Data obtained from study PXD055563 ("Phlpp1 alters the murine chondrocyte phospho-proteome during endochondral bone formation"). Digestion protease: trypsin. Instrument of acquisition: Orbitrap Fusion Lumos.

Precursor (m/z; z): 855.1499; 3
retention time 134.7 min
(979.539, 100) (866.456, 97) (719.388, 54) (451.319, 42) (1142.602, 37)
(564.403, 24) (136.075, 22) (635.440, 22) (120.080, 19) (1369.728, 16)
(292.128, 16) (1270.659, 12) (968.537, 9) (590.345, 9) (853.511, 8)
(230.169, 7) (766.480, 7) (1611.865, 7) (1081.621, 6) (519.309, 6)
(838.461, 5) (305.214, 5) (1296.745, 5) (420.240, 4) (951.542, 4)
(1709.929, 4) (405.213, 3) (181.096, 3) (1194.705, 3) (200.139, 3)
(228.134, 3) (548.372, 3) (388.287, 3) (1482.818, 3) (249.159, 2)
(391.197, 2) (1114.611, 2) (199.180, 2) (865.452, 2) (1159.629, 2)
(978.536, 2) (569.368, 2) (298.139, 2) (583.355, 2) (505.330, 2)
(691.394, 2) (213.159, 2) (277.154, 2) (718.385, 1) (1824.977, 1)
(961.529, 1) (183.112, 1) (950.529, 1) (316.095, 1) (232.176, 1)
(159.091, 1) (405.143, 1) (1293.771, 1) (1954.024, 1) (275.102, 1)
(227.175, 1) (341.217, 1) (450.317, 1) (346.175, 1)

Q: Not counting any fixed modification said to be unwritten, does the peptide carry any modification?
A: Yes. Mods: a TMTpro tag on the N-terminus and a TMTpro tag on K17.

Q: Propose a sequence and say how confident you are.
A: [TMTpro]-DVAEFLYQVLIDSMALK[TMTpro]
Confidence: 99%

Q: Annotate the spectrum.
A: y1 (451.319); y2 (564.403); y3 (635.440); y4 (766.480); y5 (853.511); y6 (968.537); y7 (1081.621); y8 (1194.705); y9 (1293.771); b1 (420.240); b2 (519.309); b3 (590.345); b4 (719.388); b5 (866.456); b6 (979.539); b7 (1142.602); b8 (1270.659); b9 (1369.728); b10 (1482.818); y6-H2O (950.529); y14-H2O 2+ (978.536); b6-H2O (961.529); a4 (691.394); a5 (838.461); a6 (951.542); a7 (1114.611); LI-CO internal (199.180); QV-CO internal (200.139); VL internal (213.159); LI internal (227.175); QV internal (228.134); LY-CO internal (249.159); LY internal (277.154); YQ internal (292.128); QVL internal (341.217); YQV internal (391.197); DSMA internal (405.143); LYQ internal (405.213); immonium F (120.080); immonium Y (136.075); cleaved tag (305.214)